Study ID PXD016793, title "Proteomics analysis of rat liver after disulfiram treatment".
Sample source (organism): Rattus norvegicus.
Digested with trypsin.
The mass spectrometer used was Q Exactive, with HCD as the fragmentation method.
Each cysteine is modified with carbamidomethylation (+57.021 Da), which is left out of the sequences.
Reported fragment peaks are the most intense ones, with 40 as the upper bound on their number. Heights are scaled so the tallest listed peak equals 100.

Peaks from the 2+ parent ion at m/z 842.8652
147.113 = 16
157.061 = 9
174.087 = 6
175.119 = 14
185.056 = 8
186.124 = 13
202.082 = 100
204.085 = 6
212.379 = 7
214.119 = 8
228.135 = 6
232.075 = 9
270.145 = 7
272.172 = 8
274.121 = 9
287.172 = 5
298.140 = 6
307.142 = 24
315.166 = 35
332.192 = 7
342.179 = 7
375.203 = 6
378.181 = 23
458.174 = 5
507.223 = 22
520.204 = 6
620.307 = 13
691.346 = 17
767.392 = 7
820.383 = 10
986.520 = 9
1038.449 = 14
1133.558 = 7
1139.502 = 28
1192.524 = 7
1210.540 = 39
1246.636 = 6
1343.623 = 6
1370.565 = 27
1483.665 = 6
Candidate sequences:
  SNLCATW[Dioxidation]EALEACK	0.90
Calculated mass: 1683.7233 Da; Precursor error: -4.4 ppm; Explained intensity: 78%; Protein's organism: Rattus norvegicus; Observed mass: 1683.716 Da; Residues the ladder does not order: S1-N2
Assignments:
mz,ion
147.113,y1
174.087,a2
185.056,b2-NH3
202.082,b2
228.135,internal-NL
232.075,internal-CA
274.121,internal-LC
287.172,a3
298.140,b3-NH3
307.142,y2
315.166,b3
378.181,y3
458.174,b4-NH3
507.223,y4
520.204,internal-ATW[Dioxidation]E
620.307,y5
691.346,y6
820.383,y7
1038.449,y8
1139.502,y9
1192.524,y10-H2O
1210.540,y10
1370.565,y11
1483.665,y12